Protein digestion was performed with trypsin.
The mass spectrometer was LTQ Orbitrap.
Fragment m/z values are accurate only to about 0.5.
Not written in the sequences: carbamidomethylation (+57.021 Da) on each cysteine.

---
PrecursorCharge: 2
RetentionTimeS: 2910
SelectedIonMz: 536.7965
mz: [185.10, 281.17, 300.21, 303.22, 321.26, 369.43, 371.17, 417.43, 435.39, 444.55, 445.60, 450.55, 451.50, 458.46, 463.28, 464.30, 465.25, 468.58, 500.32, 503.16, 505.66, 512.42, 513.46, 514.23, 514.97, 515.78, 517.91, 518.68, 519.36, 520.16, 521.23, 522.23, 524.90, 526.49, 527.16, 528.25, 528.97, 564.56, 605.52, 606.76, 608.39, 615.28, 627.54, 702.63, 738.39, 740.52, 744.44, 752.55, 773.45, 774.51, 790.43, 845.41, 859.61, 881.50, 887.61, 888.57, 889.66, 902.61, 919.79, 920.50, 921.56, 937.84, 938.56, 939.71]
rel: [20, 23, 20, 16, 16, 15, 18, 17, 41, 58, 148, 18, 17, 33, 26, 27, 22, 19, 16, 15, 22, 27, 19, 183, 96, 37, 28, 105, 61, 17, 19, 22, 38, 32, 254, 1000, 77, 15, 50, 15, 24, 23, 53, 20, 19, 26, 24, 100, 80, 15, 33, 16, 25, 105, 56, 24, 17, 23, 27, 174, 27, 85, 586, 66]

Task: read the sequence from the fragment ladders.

Charge 2+ and m/z 536.7965 put the neutral mass of the precursor at 1071.578 Da.

Stepping through the y ions from the C-terminus, beginning from water plus a proton (19.018):
y ion 300.21: +281.19 = an unresolved gap
y ion 458.46: +158.25 = a mass that would fit A + S, or G + T
y ion 605.52: +147.06 = F
y ion 752.55: +147.03 = F
y ion 881.50: +128.95 = E
y ion 938.56: +57.06 = G
Last y -> MH+ (whole peptide): 134.03 = an unresolved gap

The b series is read from the N-terminus and starts from a proton (1.007):
b ion 615.28: +614.27 = an unresolved gap
b ion 773.45: +158.17 = a mass that would fit A + S, or G + T
b ion 920.50: +147.05 = F
From: last b ion; to: whole peptide (MH+ - H2O); difference: 134.08 = an unresolved gap

Together the steps give <134.03>GEFF<158.17>F<134.08>, with each open stretch written as its mass.

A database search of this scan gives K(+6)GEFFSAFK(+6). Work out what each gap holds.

K(+6) accounts for the 134.03 gap (calc. 134.115).
SA accounts for the 158.17 gap (calc. 158.069).
K(+6) accounts for the 134.08 gap (calc. 134.115).
Calculated mass 1071.579 Da; observed 1071.578 Da.

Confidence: 99%
Identified fragments:
  300.21 y2
  458.46 y4
  605.52 y5
  752.55 y6
  881.50 y7
  938.56 y8
  615.28 b5
  773.45 b7
  920.50 b8
  902.61 b8-H2O
  528.25 prec-H2O++
  774.51 b7 isotope
  939.71 y8 isotope